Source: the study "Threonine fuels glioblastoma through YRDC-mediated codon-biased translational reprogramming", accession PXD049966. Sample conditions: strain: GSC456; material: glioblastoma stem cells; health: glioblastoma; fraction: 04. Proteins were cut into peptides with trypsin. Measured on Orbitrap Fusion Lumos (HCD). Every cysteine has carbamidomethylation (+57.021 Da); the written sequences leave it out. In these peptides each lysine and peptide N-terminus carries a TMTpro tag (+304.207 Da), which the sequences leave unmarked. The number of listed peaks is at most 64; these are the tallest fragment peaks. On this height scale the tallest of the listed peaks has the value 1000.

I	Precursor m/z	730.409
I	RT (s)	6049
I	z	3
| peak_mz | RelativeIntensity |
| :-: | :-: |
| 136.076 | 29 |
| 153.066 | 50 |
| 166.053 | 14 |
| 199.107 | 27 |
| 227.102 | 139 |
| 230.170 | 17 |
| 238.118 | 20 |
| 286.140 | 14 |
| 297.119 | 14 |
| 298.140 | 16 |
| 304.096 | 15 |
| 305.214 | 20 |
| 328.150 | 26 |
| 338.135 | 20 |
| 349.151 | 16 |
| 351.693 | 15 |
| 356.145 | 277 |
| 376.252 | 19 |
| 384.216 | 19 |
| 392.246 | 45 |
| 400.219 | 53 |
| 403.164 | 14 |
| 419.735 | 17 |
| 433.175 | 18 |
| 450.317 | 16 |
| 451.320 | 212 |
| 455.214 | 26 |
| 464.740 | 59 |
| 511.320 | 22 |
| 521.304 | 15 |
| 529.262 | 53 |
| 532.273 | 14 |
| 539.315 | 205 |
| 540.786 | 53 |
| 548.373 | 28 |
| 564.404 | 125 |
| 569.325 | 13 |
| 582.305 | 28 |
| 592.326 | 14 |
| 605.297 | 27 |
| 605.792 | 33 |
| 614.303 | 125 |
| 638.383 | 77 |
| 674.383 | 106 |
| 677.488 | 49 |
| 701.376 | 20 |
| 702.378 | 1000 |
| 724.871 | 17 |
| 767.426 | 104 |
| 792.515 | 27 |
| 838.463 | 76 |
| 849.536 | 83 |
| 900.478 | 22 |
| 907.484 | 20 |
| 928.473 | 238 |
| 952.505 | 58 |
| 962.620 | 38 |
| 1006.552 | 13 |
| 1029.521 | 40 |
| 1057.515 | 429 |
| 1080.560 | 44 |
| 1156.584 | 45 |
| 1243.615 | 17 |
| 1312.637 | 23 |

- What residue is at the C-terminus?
  The residue is lysine (K).

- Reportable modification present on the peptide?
  Yes, it is modified: oxidation on M8.

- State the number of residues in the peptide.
  Length: 14 residues.

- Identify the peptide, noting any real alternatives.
  1. AYVEANQM(ox)LGDLIK	99%

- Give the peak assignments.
  * 451.32 = y1
* 564.40 = y2
* 677.49 = y3
* 792.52 = y4
* 849.54 = y5
* 962.62 = y6
* 907.48 = y13++
* 376.25 = b1
* 539.32 = b2
* 638.38 = b3
* 767.43 = b4
* 838.46 = b5
* 952.51 = b6
* 1080.56 = b7
* 521.30 = b2-H2O
* 511.32 = a2
* 286.14 = internal LGD
* 433.18 = internal M(ox)LGD
* 136.08 = Imm-Y
* 305.21 = whole tag

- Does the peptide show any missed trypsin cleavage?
  No, none.